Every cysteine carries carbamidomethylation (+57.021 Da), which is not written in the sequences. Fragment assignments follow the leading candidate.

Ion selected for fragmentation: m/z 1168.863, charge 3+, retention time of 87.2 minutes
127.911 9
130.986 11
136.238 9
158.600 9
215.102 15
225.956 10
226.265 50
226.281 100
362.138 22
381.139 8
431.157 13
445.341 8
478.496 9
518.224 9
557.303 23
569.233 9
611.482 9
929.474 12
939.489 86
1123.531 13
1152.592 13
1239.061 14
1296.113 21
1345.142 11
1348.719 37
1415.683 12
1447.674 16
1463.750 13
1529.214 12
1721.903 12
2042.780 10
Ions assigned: 215.102 b2 | 362.138 b3 | 431.157 b4-H2O | 557.303 y5 | 929.474 y18++ | 939.489 y9 | 1123.531 y22++ | 1152.592 y11 | 1239.061 y24++ | 1345.142 y26++ | 1348.719 y13 | 1463.750 y14
Peptide call: DVM(ox)SYGM(ox)VLCASDDAHGTVDPVNVPEGVPVGER
Match probability: 0.90
Chemical formula: C146H230N40O54S3
Calculated mass: 3503.5643 Da
Matched intensity: 45%
Cleavages seen: 11 of 32
Species: Chlamydomonas reinhardtii

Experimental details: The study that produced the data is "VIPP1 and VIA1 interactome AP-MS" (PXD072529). Species listed for the study: Synechocystis sp. PCC 6803 and Chlamydomonas reinhardtii. Recorded for this sample: extract: co-immunoprecipitation eluate, in-gel trypsin digest. Proteins were digested with trypsin. Precursor fragmentation: HCD.